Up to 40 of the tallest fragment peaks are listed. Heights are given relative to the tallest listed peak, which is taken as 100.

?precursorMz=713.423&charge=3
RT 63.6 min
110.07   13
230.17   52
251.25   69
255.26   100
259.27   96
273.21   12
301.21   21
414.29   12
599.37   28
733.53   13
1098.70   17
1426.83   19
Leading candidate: [+229.1629]-ALGQNPTEHEVK[+229.1629]K[+229.1629]
ID confidence: 90%
PTMs: a TMT 6/10/11-plex tag on the N-terminus, a TMT 6/10/11-plex tag on K12 and a TMT 6/10/11-plex tag on K13
Formula: C86[13C]12H163N22[15N]3O27
Monoisotopic mass: 2137.2464 Da
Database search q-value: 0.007
From protein: Sulfhydryl light chain (MGAL_10B060016, A0A8B6FY03)
Position in protein: 39-51
Taxon: Mytilus galloprovincialis
Neutral mass: 2137.247 Da
Fragment matches:
| m/z | ion |
|---|---|
| 110.07 | imm(H) |
| 230.17 | cleaved tag |
| 273.21 | a1 |
| 301.21 | b1 |
| 414.29 | b2 |
| 599.37 | b4 |
| 733.53 | y2 |
| 1098.70 | y5 |

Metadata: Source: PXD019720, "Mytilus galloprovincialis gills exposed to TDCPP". Source organism: Mytilus galloprovincialis. Conditions of this sample: run type: fraction series; material: gills; mixed conditions: control, solvent control (acetone) and TDCPP 10 µg/L at 7 and 28 days; extract: high pH reversed-phase peptide fraction; fraction: fraction 5. Proteins were digested with trypsin. Instrument of acquisition: LTQ Orbitrap Elite.